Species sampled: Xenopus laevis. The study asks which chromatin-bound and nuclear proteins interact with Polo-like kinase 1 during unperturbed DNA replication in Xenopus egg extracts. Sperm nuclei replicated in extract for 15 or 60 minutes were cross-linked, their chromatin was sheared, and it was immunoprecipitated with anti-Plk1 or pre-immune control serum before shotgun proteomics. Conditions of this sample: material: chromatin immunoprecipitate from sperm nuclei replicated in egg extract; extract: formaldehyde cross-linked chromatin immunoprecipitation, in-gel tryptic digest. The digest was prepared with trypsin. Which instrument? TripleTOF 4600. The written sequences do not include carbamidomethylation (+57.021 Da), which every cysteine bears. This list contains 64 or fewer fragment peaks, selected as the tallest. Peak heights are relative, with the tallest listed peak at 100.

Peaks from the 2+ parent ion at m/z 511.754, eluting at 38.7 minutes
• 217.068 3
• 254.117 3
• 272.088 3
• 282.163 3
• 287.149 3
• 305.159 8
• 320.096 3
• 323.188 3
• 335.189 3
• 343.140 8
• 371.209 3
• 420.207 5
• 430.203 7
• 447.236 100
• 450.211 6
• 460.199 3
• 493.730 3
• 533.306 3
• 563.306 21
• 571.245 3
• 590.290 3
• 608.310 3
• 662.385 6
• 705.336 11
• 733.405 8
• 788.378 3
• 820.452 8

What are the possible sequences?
{"DSSAVLDTSK": "99%"}

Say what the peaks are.
563.306  y5
733.405  y7
820.452  y8
450.211  y4
662.385  y6
272.088  b3-H2O
335.189  y3
460.199  b5

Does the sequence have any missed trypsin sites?
Missed sites: 0.

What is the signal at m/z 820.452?
The ion y8 accounts for m/z 820.452: the last 8 residues (SAVLDTSK), charge 1+.

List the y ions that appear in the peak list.
y3, y4, y5, y6, y7 and y8.

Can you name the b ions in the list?
b5.